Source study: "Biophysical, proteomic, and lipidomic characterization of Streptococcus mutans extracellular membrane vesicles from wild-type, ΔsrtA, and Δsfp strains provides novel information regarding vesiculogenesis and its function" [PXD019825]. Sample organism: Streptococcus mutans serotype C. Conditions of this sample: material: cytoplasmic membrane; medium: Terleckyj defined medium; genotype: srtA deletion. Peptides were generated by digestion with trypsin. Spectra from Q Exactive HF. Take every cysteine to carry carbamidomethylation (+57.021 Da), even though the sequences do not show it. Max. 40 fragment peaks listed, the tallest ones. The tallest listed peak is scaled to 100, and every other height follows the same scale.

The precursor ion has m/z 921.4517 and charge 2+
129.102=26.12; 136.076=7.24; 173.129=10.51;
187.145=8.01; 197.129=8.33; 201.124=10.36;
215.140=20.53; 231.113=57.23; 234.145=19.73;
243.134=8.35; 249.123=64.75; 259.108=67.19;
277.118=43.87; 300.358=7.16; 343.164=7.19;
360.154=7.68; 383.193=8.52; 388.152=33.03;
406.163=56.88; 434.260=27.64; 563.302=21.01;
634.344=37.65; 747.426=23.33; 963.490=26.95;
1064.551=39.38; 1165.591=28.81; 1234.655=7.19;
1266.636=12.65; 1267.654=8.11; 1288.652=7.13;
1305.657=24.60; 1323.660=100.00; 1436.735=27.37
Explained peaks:
234.145 → y2 +SK
434.260 → y4 +SI
563.302 → y5 +E
634.344 → y6 +A
747.426 → y7 +I
963.490 → y9 +SE
1064.551 → y10 +T
1165.591 → y11 +T
1266.636 → y12 +T
1323.660 → y13 +G
1436.735 → y14 +I
277.118 → b2 +EF
406.163 → b3 +E
129.102 → y1-H2O
1305.657 → y13-H2O
259.108 → b2-H2O
388.152 → b3-H2O
249.123 → a2
173.129 → internal-SI-CO
201.124 → internal-SI
215.140 → internal-EI-CO
243.134 → internal-EI
Sequences that fit:
  EFEIGTTTSEIAESISK (0.99)
Modified residues: none; Elemental formula: C79H128N18O32; Theoretical neutral mass: 1840.8942 Da; Explained intensity: 85%; Protein: Threonine--tRNA ligase (thrS, Q8DT12); Location: 13-29